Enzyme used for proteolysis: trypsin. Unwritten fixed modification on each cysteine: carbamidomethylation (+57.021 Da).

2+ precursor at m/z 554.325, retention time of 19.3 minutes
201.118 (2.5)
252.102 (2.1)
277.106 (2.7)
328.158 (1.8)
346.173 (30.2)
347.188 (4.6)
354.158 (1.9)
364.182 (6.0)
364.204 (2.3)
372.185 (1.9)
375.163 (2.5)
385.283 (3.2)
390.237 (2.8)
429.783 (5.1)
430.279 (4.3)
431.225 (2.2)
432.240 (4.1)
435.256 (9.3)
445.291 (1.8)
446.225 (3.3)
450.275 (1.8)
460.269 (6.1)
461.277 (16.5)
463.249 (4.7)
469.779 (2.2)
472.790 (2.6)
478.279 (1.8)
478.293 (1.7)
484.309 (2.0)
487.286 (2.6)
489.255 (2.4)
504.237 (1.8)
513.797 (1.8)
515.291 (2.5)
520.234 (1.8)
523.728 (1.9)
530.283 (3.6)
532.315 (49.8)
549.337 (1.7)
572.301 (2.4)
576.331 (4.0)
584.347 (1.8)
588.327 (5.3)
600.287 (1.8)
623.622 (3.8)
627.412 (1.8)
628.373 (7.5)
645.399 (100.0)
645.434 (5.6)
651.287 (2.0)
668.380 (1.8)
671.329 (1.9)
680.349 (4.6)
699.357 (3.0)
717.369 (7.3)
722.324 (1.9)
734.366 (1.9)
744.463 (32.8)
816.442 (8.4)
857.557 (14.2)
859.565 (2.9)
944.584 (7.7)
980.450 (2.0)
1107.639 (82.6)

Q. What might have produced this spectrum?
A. YSLVLAASKR
Confidence in the match: near certain

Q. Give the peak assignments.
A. 390.237 is y3, 461.277 is y4, 532.315 is y5, 645.399 is y6, 744.463 is y7, 944.584 is y9, 472.790 is y9++, 364.182 is b3, 463.249 is b4, 576.331 is b5, 515.291 is y5-NH3, 628.373 is y6-NH3, 346.173 is b3-H2O, 435.256 is a4, 1107.639 is precursor